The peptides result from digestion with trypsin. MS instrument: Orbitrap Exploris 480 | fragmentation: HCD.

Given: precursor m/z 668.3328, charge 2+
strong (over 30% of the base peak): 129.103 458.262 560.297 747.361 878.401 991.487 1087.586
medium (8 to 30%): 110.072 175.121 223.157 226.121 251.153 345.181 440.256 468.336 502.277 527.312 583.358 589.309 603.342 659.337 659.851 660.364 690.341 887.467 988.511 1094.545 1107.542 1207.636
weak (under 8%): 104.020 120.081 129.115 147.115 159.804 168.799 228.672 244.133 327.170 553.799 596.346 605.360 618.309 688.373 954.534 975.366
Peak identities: 175.121 -> y1; 502.277 -> y5; 690.341 -> y7; 747.361 -> y8; 878.401 -> y9; 991.487 -> y10; 560.297 -> y11++; 345.181 -> b3; 458.262 -> b4; 589.309 -> b5; 327.170 -> b3-H2O; 440.256 -> b4-H2O; 659.337 -> precursor-H2O++; 244.133 -> int. DK; 129.115 -> immonium R
Call: TDKLMGGMGQAAR
Probability correct: 0.99
Elemental formula: C53H94N18O18S2
Matched intensity: 49%
Protein: Tail tape measure protein (C3Y92_13895, A0A4P6HNM6)
Protein positions: 63-75
Residues the ladder does not order: T1-D2, G7-M8, G9-A12